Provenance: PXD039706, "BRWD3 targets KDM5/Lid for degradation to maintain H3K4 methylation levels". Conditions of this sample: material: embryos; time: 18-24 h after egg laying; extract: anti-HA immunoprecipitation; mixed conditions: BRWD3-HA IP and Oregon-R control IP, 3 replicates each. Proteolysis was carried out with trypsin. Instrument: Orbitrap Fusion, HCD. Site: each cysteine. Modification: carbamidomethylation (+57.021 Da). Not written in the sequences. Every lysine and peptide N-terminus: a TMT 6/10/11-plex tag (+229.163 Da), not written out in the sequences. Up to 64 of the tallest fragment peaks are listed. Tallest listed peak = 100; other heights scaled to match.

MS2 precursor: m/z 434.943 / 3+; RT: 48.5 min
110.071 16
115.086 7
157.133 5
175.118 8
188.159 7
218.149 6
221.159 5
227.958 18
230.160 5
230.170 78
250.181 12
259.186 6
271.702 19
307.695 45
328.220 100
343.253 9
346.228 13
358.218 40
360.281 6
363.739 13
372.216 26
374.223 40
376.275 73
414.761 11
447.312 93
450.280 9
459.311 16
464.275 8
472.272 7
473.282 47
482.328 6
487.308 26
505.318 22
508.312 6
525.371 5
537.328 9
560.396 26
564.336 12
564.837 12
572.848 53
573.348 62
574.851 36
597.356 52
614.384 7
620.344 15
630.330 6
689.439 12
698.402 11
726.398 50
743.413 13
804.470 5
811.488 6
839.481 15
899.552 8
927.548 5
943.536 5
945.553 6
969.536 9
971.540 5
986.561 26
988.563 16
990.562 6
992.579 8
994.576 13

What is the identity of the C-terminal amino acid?
K, that is, lysine.

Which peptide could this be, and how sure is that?
- IRDELAK, 0.99

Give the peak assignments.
[(230.170, "cleaved tag"), (250.181, "b2(2+)"), (307.695, "b3(2+)"), (343.253, "b1"), (372.216, "b4(2+)"), (376.275, "y1"), (447.312, "y2"), (464.275, "b6(2+)"), (472.272, "y6-NH3(2+)"), (482.328, "b2-NH3"), (560.396, "y3"), (597.356, "b3-NH3"), (614.384, "b3"), (689.439, "y4"), (726.398, "b4-NH3"), (804.470, "y5"), (839.481, "b5-NH3"), (899.552, "a6"), (927.548, "b6"), (943.536, "y6-NH3")]

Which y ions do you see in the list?
y1, y2, y3, y4 and y5.

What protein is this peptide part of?
Ferrochelatase, mitochondrial (FeCh, Q9V9S8), residues 201 to 207.

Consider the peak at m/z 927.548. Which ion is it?
Ion b6 is the peak at m/z 927.548: the first 6 residues (IRDELA), charge 1+.

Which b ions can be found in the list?
b1, b2, b3, b4 and b6.